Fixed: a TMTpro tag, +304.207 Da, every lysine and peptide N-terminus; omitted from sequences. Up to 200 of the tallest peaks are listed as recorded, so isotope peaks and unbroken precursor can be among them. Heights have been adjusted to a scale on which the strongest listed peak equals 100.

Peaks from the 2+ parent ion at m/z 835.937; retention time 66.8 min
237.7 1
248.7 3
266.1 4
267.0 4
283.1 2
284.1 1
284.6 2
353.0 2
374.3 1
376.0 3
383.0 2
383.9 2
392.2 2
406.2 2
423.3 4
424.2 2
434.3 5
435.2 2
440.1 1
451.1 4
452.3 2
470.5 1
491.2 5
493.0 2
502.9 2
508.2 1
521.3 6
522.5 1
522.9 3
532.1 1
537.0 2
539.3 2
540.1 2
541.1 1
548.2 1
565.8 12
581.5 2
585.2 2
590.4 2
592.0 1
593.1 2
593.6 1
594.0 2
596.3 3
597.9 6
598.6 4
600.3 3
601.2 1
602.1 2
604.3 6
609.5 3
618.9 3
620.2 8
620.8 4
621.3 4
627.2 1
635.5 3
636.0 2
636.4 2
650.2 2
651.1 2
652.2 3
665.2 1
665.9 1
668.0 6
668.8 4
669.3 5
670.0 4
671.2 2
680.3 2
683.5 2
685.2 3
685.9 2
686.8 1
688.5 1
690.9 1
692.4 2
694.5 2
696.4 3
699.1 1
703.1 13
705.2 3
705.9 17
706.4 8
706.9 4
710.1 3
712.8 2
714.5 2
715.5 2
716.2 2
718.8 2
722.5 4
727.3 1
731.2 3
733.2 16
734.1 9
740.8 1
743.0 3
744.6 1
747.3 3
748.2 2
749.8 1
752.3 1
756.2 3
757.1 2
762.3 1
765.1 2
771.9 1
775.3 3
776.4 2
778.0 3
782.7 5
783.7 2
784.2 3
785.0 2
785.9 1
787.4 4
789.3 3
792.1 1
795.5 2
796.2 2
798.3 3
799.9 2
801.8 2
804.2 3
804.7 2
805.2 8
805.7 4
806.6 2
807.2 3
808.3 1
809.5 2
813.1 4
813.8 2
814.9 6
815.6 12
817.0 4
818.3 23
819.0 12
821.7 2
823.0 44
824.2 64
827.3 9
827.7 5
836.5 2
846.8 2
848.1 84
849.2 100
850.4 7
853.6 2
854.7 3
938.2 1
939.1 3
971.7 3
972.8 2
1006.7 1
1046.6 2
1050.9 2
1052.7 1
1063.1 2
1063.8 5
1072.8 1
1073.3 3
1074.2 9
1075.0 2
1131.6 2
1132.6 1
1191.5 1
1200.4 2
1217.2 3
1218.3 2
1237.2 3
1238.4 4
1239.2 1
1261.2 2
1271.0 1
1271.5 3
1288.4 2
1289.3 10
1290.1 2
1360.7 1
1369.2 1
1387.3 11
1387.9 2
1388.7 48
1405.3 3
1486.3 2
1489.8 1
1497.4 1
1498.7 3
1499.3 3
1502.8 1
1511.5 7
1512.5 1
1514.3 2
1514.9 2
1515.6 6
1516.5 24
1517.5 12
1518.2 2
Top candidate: ESVLDPQGSAVQH, almost certain
Modifications: only the fixed ones; Theoretical neutral mass: 1669.8596 Da; Share of listed intensity explained: 20%; Specificity: one end was not made by the enzyme; Order not shown by the fragments: E1-V3, P6-Q7, G8-A10
Fragment matches:
| m/z | ion |
|---|---|
| 823.0 | y8 |
| 620.2 | b3 |
| 733.2 | b4 |
| 848.1 | b5 |
| 1073.3 | b7 |
| 1288.4 | b10 |
| 1387.3 | b11 |
| 1515.6 | b12 |
| 805.2 | y8-H2O |
| 602.1 | b3-H2O |
| 493.0 | a2 |
| 705.2 | a4 |
| 734.1 | b4 isotope |

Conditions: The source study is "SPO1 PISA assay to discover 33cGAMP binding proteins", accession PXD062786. The sample comes from Bacillus phage SPO1. Sample conditions: material: phage-infected cell lysate; extract: soluble protein after heat treatment (PISA); multiplexed conditions: buffer control, 3′3′-cGAMP 200 µM, 3′3′-cGG 200 µM; heat gradient 48–58 °C. The sample was digested using trypsin. Fragmentation was carried out by CID, with Orbitrap Eclipse as the instrument. Expect fragment mass errors of up to 0.5 m/z.